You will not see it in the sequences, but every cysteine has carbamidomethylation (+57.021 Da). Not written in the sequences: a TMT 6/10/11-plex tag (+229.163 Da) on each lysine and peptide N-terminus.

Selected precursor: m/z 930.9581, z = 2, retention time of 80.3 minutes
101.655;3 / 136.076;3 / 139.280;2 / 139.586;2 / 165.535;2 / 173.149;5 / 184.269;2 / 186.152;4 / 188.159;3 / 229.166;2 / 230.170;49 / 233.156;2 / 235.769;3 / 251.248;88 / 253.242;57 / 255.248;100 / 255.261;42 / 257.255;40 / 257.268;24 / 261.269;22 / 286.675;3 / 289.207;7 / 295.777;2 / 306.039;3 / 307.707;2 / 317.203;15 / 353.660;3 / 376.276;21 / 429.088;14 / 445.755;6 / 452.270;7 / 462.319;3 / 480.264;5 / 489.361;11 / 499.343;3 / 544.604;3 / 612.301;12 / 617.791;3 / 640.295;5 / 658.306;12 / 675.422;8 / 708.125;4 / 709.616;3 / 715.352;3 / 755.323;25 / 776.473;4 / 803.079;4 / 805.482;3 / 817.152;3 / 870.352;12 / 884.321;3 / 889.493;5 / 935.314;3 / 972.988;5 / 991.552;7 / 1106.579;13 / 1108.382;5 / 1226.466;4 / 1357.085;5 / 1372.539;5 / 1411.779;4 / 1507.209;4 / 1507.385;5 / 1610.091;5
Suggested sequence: SYCN(+0.98)DQSTGEIK (99%)
Precursor error: +2.1 ppm
Share of listed intensity explained: 29%
Bonds covered: 9 of 11
Protein match: Hypoxanthine phosphoribosyltransferase (A0A3Q2G286)
Residues: 104-115
Organism: Cyprinodon variegatus
Ions assigned:
136.076	Imm-Y
230.170	whole tag
289.207	a1
317.203	b1
376.276	y1
452.270	a2
480.264	b2
489.361	y2
612.301	a3
640.295	b3
675.422	y4
755.323	b4
776.473	y5
870.352	b5
991.552	y7
1106.579	y8
1226.466	b9-NH3
1372.539	b10

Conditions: Origin (species): Cyprinodon variegatus. Experimental condition: run type: fraction series; material: liver; sex: male; TMT mix: 5 ethinyl estradiol 100 ng/L pools and 5 solvent control (DMSO) pools; time: 7 days exposure. Digestion protease: trypsin. Instrument used: LTQ Orbitrap Elite.